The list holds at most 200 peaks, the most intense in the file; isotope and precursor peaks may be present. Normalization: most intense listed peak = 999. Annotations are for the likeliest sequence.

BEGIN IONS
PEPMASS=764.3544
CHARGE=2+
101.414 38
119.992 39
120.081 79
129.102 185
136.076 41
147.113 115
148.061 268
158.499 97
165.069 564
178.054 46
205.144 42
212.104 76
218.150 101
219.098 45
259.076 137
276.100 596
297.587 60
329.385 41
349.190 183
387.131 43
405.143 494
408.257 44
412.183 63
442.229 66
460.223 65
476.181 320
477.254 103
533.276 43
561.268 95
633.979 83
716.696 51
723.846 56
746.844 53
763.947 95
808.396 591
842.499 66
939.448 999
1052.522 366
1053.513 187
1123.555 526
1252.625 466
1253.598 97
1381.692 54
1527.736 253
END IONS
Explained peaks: y8 = 939.448, b2 = 276.100, y7 = 808.396, y10 = 1123.555, b3 = 405.143, y11 = 1252.625, y9 = 1052.522, b4 = 476.181, y1-H2O = 129.102, y3 = 349.190, b2-NH3 = 259.076, y1 = 147.113, y4 = 477.254, y2 = 218.150, b2-CH4SO = 212.104, int. QEAL = 442.229, y4-NH3 = 460.223, b4-CH4SO = 412.183, b3-H2O = 387.131
Assignment: M[Oxidation]QEALMSLMQMAK
Confidence in the match: 99%
Also possible: -
Modified residues: oxidation on M1
Elemental formula: C62H110N16O20S4
Calculated mass: 1526.6965 Da
Error: -1.5 ppm
Intensity explained: 68%
Bonds covered: 9 of 12
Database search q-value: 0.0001
Species: Escherichia coli
Residues whose order the peaks leave open: M1-Q2, S7-M9

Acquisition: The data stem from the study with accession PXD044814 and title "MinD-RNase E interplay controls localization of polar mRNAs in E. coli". In terms of species, the sample is from Escherichia coli. Recorded for this sample: strain: chi1488 (minicell-producing); material: minicells (cell poles); extract: anti-GFP pull-down of MS2-GFP-bound RNA, on-bead tryptic digest. enzyme=trypsin. Spectrometer: Q Exactive Plus. Charge deconvolution was applied to those fragments whose charge was readable.